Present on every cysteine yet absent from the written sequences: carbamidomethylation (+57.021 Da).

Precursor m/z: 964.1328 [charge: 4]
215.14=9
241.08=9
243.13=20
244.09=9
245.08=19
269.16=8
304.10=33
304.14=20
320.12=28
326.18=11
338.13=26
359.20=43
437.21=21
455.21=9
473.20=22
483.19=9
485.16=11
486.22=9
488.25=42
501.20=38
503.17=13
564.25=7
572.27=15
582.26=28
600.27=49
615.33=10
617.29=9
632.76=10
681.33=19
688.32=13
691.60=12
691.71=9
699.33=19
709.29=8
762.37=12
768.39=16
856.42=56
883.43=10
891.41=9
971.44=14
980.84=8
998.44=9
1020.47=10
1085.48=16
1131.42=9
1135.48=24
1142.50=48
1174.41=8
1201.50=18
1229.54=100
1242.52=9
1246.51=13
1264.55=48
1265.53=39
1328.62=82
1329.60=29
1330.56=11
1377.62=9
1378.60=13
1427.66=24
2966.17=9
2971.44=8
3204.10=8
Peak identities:
269.16 → y2 +HI
326.18 → y3 +G
768.39 → y7
883.43 → y8 +D
998.44 → y9 +D
564.25 → y10^2+ +E
1242.52 → y11 +D
980.84 → y17^2+
1174.41 → y21^2+
243.13 → b2 +EL
437.21 → b4 +GH
762.37 → b7 +PVE
891.41 → b8 +E
1020.47 → b9 +E
1135.48 → b10 +D
1264.55 → b11 +E
632.76 → b11^2+
1377.62 → b12 +L
3204.10 → y28-NH3
615.33 → b6-H2O
1246.51 → b11-H2O
215.14 → a2
455.21 → int. PVEE
Proposed sequence: ELGHPVEEEDELESGDQDDEDDEDEDDGKEQGHI
P(correct): 0.90
Theoretical neutral mass: 3852.5002 Da
Precursor error: +0.5 ppm
Cleavages seen: 17 of 33
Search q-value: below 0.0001
Protein match: General vesicular transport factor p115 (USO1, P41541)
Order taken from the database: E1-L2, G3-H4, P5-E7, S14-Q17, D18-E23, G28-Q31, H33-I34

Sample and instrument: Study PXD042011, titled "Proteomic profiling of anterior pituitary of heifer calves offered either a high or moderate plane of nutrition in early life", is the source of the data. Biological source: Bos taurus. Proteolysis was carried out with trypsin. The peptide ions were fragmented by HCD; the mass spectrometer was Q Exactive HF.